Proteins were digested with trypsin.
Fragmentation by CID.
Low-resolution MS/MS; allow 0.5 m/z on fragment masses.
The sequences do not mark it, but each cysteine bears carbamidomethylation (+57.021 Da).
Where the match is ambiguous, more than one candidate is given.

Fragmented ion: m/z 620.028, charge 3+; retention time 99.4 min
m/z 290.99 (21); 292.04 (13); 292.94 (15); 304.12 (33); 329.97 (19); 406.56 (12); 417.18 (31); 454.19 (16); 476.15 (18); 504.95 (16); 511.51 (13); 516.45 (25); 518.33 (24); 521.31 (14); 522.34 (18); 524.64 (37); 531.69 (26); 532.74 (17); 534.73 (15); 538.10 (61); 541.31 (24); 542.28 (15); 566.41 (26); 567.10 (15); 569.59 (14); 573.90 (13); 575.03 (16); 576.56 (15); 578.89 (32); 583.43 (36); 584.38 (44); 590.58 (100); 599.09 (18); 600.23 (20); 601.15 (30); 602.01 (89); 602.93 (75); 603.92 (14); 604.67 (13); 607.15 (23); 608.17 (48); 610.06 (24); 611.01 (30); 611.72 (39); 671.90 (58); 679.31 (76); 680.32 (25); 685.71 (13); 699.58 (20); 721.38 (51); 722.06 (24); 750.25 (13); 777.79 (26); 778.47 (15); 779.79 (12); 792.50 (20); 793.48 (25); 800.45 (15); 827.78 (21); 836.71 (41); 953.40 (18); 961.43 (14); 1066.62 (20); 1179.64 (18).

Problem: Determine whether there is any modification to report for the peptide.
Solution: None.

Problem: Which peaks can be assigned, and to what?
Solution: 304.12 [y2], 417.18 [y3], 516.45 [y4], 590.58 [b12++], 610.06 [y10++], 671.90 [b13++], 679.31 [y5], 680.32 [y5 isotope], 721.38 [b14++], 777.79 [b15++], 779.79 [y14++], 792.50 [y6], 836.71 [y15++], 953.40 [b10], 1066.62 [b11], 1179.64 [b12]

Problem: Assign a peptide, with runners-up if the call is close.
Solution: SVLGGLLPESLLYVLER [99%]

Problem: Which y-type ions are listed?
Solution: y2, y3, y4, y5, y6, y10, y14 and y15.

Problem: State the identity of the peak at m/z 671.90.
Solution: The signal at m/z 671.90 is annotated b13++: the first 13 residues (SVLGGLLPESLLY), charge 2+.

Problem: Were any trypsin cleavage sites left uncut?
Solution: There are none.